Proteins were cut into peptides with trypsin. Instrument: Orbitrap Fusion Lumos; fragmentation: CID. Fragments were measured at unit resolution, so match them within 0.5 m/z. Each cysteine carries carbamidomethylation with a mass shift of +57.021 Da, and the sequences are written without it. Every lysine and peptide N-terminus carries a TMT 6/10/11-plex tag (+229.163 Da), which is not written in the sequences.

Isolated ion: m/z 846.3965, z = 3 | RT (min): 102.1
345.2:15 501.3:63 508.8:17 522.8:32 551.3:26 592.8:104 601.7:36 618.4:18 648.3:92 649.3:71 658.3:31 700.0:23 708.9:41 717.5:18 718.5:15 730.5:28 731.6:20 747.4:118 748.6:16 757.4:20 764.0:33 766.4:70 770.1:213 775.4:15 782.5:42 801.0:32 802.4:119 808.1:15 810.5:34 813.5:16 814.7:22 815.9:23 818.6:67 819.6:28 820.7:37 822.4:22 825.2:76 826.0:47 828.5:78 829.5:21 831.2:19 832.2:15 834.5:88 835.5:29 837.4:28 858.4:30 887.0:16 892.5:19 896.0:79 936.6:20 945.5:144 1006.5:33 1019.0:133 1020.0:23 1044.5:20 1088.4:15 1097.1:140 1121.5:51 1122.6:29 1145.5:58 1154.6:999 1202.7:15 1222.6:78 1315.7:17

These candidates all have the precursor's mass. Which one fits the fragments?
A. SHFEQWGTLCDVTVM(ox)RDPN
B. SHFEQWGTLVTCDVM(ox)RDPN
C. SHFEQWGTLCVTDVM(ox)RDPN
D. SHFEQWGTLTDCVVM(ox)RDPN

D: SHFEQWGTLTDCVVM(ox)RDPN. b and y ions matched in the spectrum: 20 for A, 20 for B, 20 for C and 24 for D.

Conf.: almost certain
Peak annotations: 345.2 = y3, 501.3 = y4, 522.8 = b6^2+, 551.3 = b7^2+, 592.8 = b8-H2O^2+, 648.3 = y5, 658.3 = b9^2+, 700.0 = b10-H2O^2+, 708.9 = b10^2+, 730.5 = b4, 747.4 = y6, 748.6 = y6 M+1, 757.4 = b11-H2O^2+, 766.4 = b11^2+, 770.1 = b17^3+, 802.4 = b18^3+, 828.5 = y7-H2O, 837.4 = b12-H2O^2+, 858.4 = b5, 936.6 = b14-H2O^2+, 945.5 = b14^2+, 1006.5 = y8, 1019.0 = b15^2+, 1044.5 = b6, 1097.1 = b16^2+, 1121.5 = y9, 1122.6 = y9 M+1, 1145.5 = b17-H2O^2+, 1154.6 = b17^2+, 1222.6 = y10, 1315.7 = b9